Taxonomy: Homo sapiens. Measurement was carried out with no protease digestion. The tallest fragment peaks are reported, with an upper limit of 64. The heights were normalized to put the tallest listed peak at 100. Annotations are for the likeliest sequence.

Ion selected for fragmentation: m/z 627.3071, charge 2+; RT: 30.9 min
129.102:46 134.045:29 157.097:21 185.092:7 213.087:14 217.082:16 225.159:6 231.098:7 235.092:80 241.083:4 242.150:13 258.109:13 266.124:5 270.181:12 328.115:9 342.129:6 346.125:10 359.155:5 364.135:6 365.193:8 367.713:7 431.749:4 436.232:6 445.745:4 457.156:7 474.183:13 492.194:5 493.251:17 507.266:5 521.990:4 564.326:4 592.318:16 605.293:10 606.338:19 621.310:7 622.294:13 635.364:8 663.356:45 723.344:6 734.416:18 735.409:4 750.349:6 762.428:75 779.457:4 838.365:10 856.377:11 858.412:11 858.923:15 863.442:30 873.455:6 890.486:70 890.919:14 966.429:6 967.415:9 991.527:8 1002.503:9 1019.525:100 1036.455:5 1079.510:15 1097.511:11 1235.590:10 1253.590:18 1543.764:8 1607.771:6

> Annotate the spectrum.
y_1 +D	134.045
y_2 +T	235.092
y_3 +E	364.135
y_4 +Q	492.194
y_8	856.377
b_2 +GV	157.097
b_3 +L	270.181
b_6 +QGH	592.318
b_7 +A	663.356
b_8 +V	762.428
b_9 +Q	890.486
b_9^2+	445.745
b_10 +E	1019.525
y_2-18	217.082
y_3-18	346.125
y_4-18	474.183
y_8-18	838.365
y_9-18	966.429
y_9-17	967.415
y_10-18	1079.510
b_9-17	873.455
b_10-17	1002.503
a_2	129.102
a_6	564.326
a_7	635.364
a_10	991.527
ET-18 internal	213.087
ET internal	231.098
LQ internal	242.150
QE internal	258.109
GHA internal	266.124
QET internal	359.155
GHAV internal	365.193
LQGH internal	436.232

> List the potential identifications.
1. GVLQGHAVQETD	confident, 99%

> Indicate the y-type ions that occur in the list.
y1, y2, y3, y4 and y8.

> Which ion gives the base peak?
You are looking at b_10 at m/z 1019.525, which corresponds to the first 10 residues (GVLQGHAVQE), charge 1+.